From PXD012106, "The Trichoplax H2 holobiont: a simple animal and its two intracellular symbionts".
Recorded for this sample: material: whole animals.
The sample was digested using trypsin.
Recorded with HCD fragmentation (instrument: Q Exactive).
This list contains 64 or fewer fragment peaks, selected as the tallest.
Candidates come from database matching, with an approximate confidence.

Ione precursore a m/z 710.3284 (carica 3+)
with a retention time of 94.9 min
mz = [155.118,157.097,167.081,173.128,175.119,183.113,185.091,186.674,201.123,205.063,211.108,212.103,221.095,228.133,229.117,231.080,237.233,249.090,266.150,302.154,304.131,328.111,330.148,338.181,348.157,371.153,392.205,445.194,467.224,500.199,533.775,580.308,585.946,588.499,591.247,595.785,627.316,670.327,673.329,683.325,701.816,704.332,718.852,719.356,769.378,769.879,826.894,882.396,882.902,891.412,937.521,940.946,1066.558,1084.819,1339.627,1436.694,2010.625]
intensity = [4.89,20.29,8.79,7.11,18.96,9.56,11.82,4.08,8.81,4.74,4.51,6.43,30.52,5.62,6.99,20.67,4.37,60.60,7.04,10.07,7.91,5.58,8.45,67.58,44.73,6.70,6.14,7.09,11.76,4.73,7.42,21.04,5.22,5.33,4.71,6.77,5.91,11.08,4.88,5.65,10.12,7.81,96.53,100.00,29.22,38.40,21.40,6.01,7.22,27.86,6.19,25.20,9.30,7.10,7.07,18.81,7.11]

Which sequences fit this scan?
M(ox)TVEDTPSGEEQTKIEYR
Probability correct: 99%

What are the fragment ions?
y1 = 175.12 | y2 = 338.18 | y3 = 467.22 | y4 = 580.31 | y8 = 1066.56 | y8++ = 533.78 | y11++ = 670.33 | y12 = 1436.69 | y12++ = 718.85 | y13++ = 769.38 | y14++ = 826.89 | y15++ = 891.41 | y16++ = 940.95 | b2 = 249.09 | b3 = 348.16 | y15-H2O++ = 882.40 | y15-NH3++ = 882.90 | b2-CH4SO = 185.09 | b2-H2O = 231.08 | b3-H2O = 330.15 | a2 = 221.10 | precursor-H2O+++ = 704.33 | int TV-CO = 173.13 | int TV-H2O = 183.11 | int TV = 201.12 | int VE-H2O = 211.11 | int VE = 229.12 | int PSGE = 371.15 | int TVED = 445.19 | int PSGEE = 500.20 | y12++ iso1 = 719.36 | y13++ iso1 = 769.88

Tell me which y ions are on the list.
y1, y2, y3, y4, y8, y11, y12, y13, y14, y15 and y16.

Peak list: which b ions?
b2 and b3.

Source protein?
rRNA 2'-O-methyltransferase fibrillarin (TRIADDRAFT_64190, B3S5V8, Trichoplax adhaerens), residues 111 to 128.

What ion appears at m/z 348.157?
The signal at m/z 348.157 is annotated b3: the first 3 residues (MTV), charge 1+.